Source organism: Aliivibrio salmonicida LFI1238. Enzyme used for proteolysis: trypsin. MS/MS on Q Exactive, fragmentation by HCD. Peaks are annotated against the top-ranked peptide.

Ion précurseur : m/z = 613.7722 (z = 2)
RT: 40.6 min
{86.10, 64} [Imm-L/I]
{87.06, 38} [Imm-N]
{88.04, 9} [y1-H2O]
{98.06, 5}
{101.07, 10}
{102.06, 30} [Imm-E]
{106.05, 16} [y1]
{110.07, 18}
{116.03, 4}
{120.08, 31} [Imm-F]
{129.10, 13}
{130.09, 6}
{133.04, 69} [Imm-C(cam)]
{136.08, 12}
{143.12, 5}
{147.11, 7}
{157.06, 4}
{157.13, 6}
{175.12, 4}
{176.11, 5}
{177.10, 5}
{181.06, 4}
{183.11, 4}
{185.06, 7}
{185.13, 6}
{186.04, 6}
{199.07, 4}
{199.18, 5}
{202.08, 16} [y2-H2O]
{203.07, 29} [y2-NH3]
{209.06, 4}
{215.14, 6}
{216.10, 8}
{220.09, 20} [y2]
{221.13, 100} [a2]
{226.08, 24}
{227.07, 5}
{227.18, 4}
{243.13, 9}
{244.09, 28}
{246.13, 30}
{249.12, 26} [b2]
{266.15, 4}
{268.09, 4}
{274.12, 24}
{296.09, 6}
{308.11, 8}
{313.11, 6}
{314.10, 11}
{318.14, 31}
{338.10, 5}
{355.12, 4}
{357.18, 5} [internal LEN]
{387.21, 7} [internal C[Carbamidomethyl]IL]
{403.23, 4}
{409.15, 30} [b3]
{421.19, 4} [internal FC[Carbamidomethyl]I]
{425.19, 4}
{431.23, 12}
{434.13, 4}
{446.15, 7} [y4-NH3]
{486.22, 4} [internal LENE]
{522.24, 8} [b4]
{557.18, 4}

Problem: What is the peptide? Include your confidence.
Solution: {"TFC[Carbamidomethyl]ILENENS": "99%"}

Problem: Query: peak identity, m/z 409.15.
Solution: The annotation at m/z 409.15 is b3, which stands for the first 3 residues (TFC), charge 1+.

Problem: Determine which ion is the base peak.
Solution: The peak at m/z 221.13 belongs to a2, i.e. the first 2 residues (TF), charge 1+, minus CO.

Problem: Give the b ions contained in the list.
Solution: b2, b3 and b4.